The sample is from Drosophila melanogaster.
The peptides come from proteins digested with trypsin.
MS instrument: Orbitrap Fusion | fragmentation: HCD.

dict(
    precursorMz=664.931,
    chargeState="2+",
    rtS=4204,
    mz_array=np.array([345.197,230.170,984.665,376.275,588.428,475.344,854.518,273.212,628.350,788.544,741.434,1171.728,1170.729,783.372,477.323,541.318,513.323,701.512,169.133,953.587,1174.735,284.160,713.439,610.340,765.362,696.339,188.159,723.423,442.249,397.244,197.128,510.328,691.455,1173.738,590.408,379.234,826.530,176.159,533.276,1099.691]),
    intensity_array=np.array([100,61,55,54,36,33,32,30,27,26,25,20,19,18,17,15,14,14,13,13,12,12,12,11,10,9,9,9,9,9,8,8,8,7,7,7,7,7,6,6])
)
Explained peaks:
y1 376.275
y2 475.344
y3 588.428
y4 701.512
y5 788.544
y7 984.665
b1 345.197
b2 442.249
b3 541.318
b4 628.350
b5 741.434
b6 854.518
b7 953.587
b4-H2O 610.340
b5-H2O 723.423
a3 513.323
a5 713.439
PV-CO internal 169.133
PV internal 197.128
PVS internal 284.160
PVSI internal 397.244
PVSIL internal 510.328
cleaved tag 230.170
Top hit: [TMT6plex]-DPVSILVK[TMT6plex]
How sure: confident
Modifications: a TMT 6/10/11-plex tag on the N-terminus and a TMT 6/10/11-plex tag on K8
Formula: C56[13C]8H111N11[15N]2O16
Calculated mass: 1327.8481 Da
Explained intensity: 75%
Precursor neutral mass: 1327.847 Da
Residues the ladder does not order: none